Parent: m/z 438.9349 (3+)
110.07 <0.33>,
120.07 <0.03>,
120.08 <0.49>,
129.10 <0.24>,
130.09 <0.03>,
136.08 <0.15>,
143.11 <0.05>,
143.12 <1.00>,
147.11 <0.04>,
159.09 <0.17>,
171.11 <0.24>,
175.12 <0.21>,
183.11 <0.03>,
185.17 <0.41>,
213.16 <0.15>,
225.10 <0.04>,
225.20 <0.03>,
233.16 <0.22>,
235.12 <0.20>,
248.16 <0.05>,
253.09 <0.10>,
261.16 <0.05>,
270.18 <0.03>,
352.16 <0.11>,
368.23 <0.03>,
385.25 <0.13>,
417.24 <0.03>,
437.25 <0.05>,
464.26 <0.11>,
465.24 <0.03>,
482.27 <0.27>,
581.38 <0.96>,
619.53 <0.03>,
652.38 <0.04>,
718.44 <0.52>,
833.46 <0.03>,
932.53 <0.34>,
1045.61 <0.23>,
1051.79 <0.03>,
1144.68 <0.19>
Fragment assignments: 175.12: y1; 385.25: y3; 581.38: y5; 718.44: y6; 833.46: y7; 417.24: y7(2+); 932.53: y8; 1045.61: y9; 1144.68: y10; 171.11: b2; 270.18: b3; 368.23: y3-NH3; 143.12: a2; 185.17: IV-CO internal; 213.16: IV internal; 225.10: DH-CO internal; 235.12: HP internal; 253.09: DH internal; 352.16: VDH internal; 465.24: IVDH internal; 110.07: imm H
Leading candidate: GIVIVDHPVPLR 0.99
Theoretical neutral mass: 1313.7820 Da | Precursor error: +0.7 ppm | Bonds covered: 8 of 11 | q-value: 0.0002 | Protein's organism: Verticillium dahliae | Residues whose order the peaks leave open: G1-I2, P8-V9, P10-L11

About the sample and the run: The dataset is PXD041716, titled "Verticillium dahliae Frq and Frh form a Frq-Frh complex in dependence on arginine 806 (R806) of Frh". Taxon: Verticillium dahliae JR2. Sample conditions: strain: JR2; material: mycelium; medium: simulated xylem medium; time: 2 days; extract: GFP pull-down eluate. The proteins underwent trypsin digestion. Run on Q Exactive HF. The peak lists were processed by MaxQuant, which moves fragments of known charge to their 1+ m/z.